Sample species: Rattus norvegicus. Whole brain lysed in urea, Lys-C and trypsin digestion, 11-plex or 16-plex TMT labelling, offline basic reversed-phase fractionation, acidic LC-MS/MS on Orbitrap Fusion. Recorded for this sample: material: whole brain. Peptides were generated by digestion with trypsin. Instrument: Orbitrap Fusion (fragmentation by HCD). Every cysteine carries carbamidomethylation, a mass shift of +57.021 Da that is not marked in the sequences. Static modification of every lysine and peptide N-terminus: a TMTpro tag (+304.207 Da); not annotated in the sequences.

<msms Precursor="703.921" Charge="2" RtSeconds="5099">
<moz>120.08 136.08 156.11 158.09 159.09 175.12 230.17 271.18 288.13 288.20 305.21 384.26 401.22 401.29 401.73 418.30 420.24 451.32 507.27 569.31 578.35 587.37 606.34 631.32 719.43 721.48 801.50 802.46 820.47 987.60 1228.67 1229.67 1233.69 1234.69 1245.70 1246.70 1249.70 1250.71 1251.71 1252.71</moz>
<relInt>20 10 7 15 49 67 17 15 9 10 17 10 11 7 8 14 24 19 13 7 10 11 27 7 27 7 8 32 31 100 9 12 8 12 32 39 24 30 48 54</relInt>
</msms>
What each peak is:
175.12 y1
288.20 y2
401.29 y3
587.37 y4
801.50 y6
987.60 y8
420.24 b1
507.27 b2
606.34 b3
719.43 b4
820.47 b5
158.09 y1-NH3
271.18 y2-NH3
384.26 y3-NH3
802.46 b5-H2O
578.35 a3
288.13 internal-TW
401.22 internal-LTW
159.09 W immonium
305.21 whole tag
Peptide matches: {"DSVLTWLLR": "99%"}
Modified residues: only the fixed ones
Chemical formula: C59[13C]7H108N14[15N]2O17
Calculated mass: 1405.8254 Da
Explained intensity: 56%
Precursor neutral mass: 1405.827 Da
Stretches of unproven order: none